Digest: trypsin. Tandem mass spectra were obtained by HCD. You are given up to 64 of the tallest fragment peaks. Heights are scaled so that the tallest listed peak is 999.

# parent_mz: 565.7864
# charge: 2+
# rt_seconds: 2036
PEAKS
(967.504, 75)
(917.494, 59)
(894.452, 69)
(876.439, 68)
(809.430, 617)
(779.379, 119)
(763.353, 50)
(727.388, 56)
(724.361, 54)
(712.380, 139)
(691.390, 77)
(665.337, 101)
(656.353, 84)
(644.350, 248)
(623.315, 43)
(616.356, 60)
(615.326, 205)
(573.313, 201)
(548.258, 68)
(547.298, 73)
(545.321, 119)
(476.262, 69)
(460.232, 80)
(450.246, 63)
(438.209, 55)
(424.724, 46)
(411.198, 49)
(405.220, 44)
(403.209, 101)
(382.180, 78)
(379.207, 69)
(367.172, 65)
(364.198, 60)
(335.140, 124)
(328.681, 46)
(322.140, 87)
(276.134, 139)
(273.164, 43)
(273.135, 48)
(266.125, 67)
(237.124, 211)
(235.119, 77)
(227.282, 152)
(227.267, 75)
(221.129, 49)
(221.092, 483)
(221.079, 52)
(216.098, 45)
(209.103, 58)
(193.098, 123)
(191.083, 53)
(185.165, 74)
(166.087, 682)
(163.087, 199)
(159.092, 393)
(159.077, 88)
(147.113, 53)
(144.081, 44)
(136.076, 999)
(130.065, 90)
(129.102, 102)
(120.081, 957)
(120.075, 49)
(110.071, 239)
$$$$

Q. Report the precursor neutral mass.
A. In daltons, 1129.558, from (m/z − 1.00728) × 2.

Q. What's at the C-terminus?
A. Phenylalanine [F].

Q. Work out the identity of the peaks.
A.
mz,ion
110.071,immonium H
120.081,immonium F
136.076,immonium Y
159.077,internal-GT
166.087,y1
193.098,a2
209.103,internal-HA
221.092,b2
235.119,internal-PH
237.124,y2
266.125,internal-HAG
322.140,b3
379.207,internal-HAGL
382.180,b8-H2O 2+
403.209,internal-PPHA
405.220,y8 2+
460.232,internal-PPHAG
476.262,internal-PHAGL
547.298,internal-PHAGLA
573.313,internal-PPHAGL
615.326,y6
712.380,y7
763.353,b8-H2O
809.430,y8
876.439,b9-H2O
894.452,b9
967.504,y10

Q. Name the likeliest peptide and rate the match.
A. YGTPPHAGLAF, 99%

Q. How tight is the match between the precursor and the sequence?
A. Computed m/z 565.7851, giving +2.3 ppm error.

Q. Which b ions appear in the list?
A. b2, b3 and b9.

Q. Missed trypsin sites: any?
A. No.

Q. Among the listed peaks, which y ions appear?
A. y1, y2, y6, y7, y8 and y10.